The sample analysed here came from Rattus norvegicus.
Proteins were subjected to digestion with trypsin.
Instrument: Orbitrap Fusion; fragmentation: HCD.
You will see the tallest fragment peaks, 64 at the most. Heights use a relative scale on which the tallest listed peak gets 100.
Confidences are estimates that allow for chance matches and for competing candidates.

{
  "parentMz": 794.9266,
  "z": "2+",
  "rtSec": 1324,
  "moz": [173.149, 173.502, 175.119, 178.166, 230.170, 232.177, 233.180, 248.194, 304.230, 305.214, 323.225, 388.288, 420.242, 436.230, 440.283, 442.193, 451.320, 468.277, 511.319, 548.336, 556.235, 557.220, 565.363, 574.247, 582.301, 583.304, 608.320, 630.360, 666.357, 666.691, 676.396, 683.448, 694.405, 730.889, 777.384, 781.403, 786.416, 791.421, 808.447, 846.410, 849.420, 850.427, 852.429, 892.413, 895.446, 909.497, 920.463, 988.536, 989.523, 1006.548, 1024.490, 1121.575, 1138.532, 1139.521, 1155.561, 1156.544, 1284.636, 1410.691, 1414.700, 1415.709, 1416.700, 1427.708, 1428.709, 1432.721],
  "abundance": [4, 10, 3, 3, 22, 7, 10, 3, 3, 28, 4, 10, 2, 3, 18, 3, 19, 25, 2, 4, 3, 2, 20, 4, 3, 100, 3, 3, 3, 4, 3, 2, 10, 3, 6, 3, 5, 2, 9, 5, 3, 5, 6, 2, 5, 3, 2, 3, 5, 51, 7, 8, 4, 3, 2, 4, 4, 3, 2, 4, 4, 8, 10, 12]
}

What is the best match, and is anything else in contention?
[TMTpro]-YDPTNENK[TMTpro]
Estimated confidence: confident, 99%

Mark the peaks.
451.320 is y1, 565.363 is y2, 694.405 is y3, 808.447 is y4, 909.497 is y5, 1006.548 is y6, 1121.575 is y7, 468.277 is b1, 583.304 is b2, 781.403 is b4, 895.446 is b5, 1024.490 is b6, 1138.532 is b7, 548.336 is y2-NH3, 676.396 is y3-H2O, 791.421 is y4-NH3, 988.536 is y6-H2O, 989.523 is y6-NH3, 440.283 is a1, 786.416 is prec-NH3++, 442.193 is internal PTNE, 556.235 is internal PTNEN, 305.214 is tag ion

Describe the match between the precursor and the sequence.
The calculated value is m/z 794.9268, and the resulting error is -0.2 ppm.

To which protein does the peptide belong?
Neuroendocrine convertase 1 (Pcsk1, P28840), residues 200 to 207.

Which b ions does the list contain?
b1, b2, b4, b5, b6 and b7.